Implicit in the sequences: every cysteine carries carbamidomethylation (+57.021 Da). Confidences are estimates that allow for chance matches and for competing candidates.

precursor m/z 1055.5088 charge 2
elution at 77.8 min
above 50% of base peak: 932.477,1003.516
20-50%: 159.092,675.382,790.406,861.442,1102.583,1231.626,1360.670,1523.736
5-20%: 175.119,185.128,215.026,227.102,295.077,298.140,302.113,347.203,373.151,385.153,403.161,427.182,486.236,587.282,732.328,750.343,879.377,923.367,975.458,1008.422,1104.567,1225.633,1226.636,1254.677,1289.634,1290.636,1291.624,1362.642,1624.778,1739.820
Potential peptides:
1. LAWDTYEEVAAADNTIATR - 99%
PTMs: none; Molecular formula: C92H140N24O33; Precursor error: +0.8 ppm; Matched intensity: 80%; Cleavages seen: 14 of 18; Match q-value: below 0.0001; Organism: Ectocarpus siliculosus; Residues whose order the peaks leave open: L1-A2, N14-I16, A17-T18
Matched peaks:
175.119	y1
347.203	y3
675.382	y6
790.406	y7
861.442	y8
932.477	y9
1003.516	y10
1102.583	y11
1231.626	y12
1360.670	y13
1523.736	y14
1624.778	y15
1739.820	y16
185.128	b2
486.236	b4
587.282	b5
750.343	b6
1008.422	b8
732.328	b6-H2O
302.113	internal WD
373.151	internal AWD
385.153	internal WDT-H2O
403.161	internal WDT
159.092	immonium W

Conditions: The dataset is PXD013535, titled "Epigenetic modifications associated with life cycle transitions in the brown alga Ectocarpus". The specimen is from Ectocarpus siliculosus. Experimental condition: strain: Ec32; material: histones from isolated nuclei; extract: acid-extracted histones, SDS-PAGE gel band, protease digest. Cleaved with trypsin. Fragment spectra were generated by HCD and measured on Q Exactive HF-X.